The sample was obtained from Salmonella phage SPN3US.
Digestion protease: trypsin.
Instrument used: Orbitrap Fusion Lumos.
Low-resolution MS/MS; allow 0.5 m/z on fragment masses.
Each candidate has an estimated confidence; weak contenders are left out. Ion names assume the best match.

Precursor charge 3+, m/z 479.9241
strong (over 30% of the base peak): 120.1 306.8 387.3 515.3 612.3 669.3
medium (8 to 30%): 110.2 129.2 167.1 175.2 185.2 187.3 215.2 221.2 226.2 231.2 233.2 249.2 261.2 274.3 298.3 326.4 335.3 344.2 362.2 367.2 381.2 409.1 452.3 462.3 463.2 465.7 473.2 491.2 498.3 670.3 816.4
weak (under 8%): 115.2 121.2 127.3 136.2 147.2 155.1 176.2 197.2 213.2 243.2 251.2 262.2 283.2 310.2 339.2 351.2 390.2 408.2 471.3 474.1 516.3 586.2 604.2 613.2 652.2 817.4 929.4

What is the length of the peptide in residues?
Residue count: 12.

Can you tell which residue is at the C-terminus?
Arginine, R.

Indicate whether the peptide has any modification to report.
No.

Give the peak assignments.
120.1 immonium F | 175.2 y1 | 233.2 a2 | 243.2 b2-H2O | 261.2 b2 | 274.3 y2 | 306.8 y5++ | 335.3 y6++ | 387.3 y3 | 390.2 b3-H2O | 408.2 b3 | 409.1 y7++ | 462.3 b8++ | 465.7 y8++ | 491.2 b4-H2O | 498.3 y4-NH3 | 515.3 y4 | 516.3 y4 iso1 | 604.2 b5-H2O | 612.3 y5 | 613.2 y5 iso1 | 669.3 y6 | 670.3 y6 iso1 | 816.4 y7 | 817.4 y7 iso1 | 929.4 y8

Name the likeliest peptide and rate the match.
EMFTLFGPQLVR - confident, 99%

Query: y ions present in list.
y1, y2, y3, y4, y5, y6, y7 and y8.

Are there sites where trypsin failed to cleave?
There are none.

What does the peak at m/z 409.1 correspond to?
At m/z 409.1: y7++, corresponding to the last 7 residues (FGPQLVR), charge 2+.

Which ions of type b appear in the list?
b2, b3 and b8.